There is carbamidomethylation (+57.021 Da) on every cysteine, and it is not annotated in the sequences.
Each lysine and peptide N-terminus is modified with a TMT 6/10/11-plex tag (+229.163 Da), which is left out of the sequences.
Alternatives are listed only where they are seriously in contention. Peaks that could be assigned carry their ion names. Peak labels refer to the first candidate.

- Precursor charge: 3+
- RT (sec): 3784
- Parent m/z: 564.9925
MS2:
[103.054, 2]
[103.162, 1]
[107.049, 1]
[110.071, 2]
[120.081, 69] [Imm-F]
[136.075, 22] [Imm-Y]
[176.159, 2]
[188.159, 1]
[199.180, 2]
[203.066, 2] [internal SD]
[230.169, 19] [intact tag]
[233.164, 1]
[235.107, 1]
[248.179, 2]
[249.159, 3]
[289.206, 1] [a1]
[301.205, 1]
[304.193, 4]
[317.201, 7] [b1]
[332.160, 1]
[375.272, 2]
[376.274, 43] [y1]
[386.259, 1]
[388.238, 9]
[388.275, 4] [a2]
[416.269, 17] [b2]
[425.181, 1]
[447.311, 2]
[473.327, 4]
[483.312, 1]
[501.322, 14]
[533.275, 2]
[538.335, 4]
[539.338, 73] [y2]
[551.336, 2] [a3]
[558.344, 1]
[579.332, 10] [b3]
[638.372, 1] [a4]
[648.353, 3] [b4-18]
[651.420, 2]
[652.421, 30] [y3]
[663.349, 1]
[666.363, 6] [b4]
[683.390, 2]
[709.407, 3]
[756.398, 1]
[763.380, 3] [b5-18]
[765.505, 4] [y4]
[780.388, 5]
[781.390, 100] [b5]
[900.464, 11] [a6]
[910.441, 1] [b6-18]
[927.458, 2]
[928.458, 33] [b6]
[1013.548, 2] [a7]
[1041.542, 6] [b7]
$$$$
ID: SVYSDFLLYK 99%
Modifications: only the fixed ones; Formula: C76[13C]8H127N13[15N]2O21; Calculated mass: 1691.9540 Da; Error: +1.0 ppm; Matched intensity: 85%; Source protein: Cathepsin B (CTSB, P07858); Position in protein: 254-263; Protein's organism: Homo sapiens; Specificity: one end was not made by the enzyme

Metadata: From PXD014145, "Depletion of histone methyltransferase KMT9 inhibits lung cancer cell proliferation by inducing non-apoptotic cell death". The sample is from Homo sapiens. The study asks what the histone methyltransferase KMT9 does in lung cancer cells. A549 lung adenocarcinoma cells were transfected with control siRNA or siRNA against KMT9alpha (4 replicates each), and proteomes were compared by TMT multiplexing alongside RNA-Seq and functional assays. Sample details: strain: A549; material: cells; time: 3 days after transfection; medium: DMEM with 10% fetal calf serum; mixed conditions: siControl and siKMT9alpha knock-down, 4 replicates each. Enzyme used for proteolysis: trypsin. These are HCD spectra acquired on Q Exactive.